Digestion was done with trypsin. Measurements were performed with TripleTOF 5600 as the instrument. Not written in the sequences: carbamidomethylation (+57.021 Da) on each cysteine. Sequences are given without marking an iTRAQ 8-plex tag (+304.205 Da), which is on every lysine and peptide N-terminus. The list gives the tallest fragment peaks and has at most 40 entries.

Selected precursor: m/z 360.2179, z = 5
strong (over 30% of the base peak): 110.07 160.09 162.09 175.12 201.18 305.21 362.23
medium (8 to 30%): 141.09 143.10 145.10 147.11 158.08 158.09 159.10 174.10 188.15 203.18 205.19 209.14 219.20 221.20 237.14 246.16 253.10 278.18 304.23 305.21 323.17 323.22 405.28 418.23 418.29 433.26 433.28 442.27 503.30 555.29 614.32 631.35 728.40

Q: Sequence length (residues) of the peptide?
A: Residue count: 12.

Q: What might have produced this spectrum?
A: GAFGKPQGTVAR, probability 99%

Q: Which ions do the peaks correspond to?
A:
  158.09 y1-NH3
  175.12 y1
  246.16 y2
  305.21 cleaved tag
  362.23 b1
  405.28 a2
  433.28 b2
  503.30 y5
  614.32 y6-NH3
  631.35 y6
  728.40 y7

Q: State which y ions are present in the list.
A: y1, y2, y5, y6 and y7.

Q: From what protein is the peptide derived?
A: Large ribosomal subunit protein uL16-like (Rpl10l, P86048), residues 117 to 128 (not unique: other genes encoding it, 2).